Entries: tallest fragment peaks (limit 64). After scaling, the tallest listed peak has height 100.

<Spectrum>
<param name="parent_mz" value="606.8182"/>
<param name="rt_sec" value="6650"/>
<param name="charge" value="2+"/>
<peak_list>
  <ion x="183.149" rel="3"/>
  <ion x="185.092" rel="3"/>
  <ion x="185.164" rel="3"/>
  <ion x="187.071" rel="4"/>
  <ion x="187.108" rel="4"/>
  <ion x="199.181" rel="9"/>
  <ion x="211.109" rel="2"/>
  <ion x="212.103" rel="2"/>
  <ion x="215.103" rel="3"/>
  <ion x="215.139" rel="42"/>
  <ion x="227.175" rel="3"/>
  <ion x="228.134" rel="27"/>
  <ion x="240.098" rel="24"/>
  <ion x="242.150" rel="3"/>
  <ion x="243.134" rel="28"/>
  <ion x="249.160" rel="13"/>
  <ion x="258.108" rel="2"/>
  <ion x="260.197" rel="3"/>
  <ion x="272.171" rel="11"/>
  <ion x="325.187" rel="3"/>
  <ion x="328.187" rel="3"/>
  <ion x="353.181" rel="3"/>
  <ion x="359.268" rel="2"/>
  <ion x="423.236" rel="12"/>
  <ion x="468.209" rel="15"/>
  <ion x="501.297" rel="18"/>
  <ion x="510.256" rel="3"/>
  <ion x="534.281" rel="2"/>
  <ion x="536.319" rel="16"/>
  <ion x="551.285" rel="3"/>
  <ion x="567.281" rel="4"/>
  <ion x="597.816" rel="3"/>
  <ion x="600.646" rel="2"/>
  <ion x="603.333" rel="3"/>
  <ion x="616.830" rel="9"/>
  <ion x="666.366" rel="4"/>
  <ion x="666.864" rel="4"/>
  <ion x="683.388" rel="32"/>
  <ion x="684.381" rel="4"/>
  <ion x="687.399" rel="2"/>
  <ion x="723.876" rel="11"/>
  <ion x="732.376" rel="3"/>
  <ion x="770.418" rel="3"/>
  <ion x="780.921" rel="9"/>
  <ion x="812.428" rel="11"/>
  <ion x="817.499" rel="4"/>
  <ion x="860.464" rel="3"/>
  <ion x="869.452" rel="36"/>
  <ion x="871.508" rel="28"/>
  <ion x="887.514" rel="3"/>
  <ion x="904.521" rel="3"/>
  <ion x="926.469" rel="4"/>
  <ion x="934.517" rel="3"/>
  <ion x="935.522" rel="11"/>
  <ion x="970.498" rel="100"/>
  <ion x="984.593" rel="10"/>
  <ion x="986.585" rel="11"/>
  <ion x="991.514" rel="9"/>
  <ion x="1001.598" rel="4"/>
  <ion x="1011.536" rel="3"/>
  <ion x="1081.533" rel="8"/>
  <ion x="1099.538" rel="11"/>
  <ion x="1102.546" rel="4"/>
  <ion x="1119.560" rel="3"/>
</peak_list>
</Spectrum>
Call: LETGQ[Deamidated]FLTFR [confident, 99%]
Mods: deamidation on Q5 | Chemical formula: C56H85N13O17 | Theoretical neutral mass: 1211.6186 Da | Bonds covered: 7 of 9 | From protein: Ubiquitin-like modifier-activating enzyme 6 (UBA6, A0AVT1)
Labelled peaks: 970.498 [y8], 215.139 [a2], 869.452 [y7], 683.388 [y5], 243.134 [b2], 536.319 [y4], 423.236 [y3], 812.428 [y6], 1099.538 [y9], 1081.533 [y9-H2O], 187.071 [internal-GQ[Deamidated]], 666.366 [y5-NH3], 597.816 [p-H2O^2]

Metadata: The sample is from Homo sapiens. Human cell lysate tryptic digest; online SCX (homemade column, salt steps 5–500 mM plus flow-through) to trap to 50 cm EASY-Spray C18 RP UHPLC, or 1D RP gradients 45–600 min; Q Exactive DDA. Sample details: run type: fraction series; material: cell lysate tryptic digest; method: 2D SCX-RP UHPLC-MS/MS, long gradients; fraction: SCX 20 mM salt step. The proteins were cleaved with trypsin. Fragmentation: HCD.